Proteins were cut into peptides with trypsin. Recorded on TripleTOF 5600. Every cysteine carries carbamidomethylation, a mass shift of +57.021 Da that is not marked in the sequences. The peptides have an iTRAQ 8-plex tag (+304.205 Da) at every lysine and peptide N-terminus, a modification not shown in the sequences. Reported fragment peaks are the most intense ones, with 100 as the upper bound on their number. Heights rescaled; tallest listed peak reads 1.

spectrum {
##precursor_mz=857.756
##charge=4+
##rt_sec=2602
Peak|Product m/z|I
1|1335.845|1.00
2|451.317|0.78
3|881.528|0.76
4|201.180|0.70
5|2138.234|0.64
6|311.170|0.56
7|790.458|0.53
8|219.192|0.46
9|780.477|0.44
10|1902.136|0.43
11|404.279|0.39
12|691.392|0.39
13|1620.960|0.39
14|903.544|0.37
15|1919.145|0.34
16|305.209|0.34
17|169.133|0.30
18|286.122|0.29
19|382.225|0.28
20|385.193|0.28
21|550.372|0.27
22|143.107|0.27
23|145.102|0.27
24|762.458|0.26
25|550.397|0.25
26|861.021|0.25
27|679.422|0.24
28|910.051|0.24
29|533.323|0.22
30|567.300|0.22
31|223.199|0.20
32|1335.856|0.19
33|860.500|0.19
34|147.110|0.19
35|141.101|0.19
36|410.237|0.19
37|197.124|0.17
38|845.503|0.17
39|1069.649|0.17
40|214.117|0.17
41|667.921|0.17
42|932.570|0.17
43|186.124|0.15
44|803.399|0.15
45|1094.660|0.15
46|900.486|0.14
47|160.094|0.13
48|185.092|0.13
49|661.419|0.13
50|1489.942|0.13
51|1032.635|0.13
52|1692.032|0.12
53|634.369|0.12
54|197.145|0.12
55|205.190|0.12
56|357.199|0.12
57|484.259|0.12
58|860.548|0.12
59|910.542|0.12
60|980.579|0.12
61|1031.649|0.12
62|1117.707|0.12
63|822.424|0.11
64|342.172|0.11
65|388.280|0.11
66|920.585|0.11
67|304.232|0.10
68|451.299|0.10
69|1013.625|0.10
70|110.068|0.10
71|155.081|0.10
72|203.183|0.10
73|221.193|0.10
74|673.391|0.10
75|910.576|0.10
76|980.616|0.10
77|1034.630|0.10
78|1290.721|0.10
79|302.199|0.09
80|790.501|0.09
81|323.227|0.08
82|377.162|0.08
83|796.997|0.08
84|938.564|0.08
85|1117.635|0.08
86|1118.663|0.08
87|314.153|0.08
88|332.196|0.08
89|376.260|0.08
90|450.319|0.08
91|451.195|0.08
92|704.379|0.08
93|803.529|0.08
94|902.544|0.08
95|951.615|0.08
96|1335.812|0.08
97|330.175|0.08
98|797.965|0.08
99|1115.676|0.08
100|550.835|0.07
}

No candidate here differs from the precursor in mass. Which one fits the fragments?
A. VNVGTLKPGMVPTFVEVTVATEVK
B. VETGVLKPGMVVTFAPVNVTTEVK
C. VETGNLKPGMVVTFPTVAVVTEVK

Answer B: VETGVLKPGMVVTFAPVNVTTEVK. Matched b and y ions per candidate: 5 for A, 18 for B and 9 for C.

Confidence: 99%
Ions assigned:
mz,ion
155.081,internal PG
186.124,internal VN-CO
214.117,internal VN
286.122,internal PGM
311.170,internal PVN
382.225,y4-NH3(2+)
385.193,internal PGMV
404.279,b1
410.237,internal PVNV
451.317,y1
484.259,internal PGMVV
533.323,b2
550.397,y2
634.369,b3
661.419,y3-H2O
673.391,b4-H2O
679.422,y3
691.392,b4
762.458,y4-H2O
780.477,y4
790.458,b5
881.528,y5
903.544,b6
910.051,b12(2+)
980.579,y6
1069.649,b15(2+)
1335.845,b7
1489.942,b9
1620.960,b10
1902.136,b13-H2O
2138.234,b15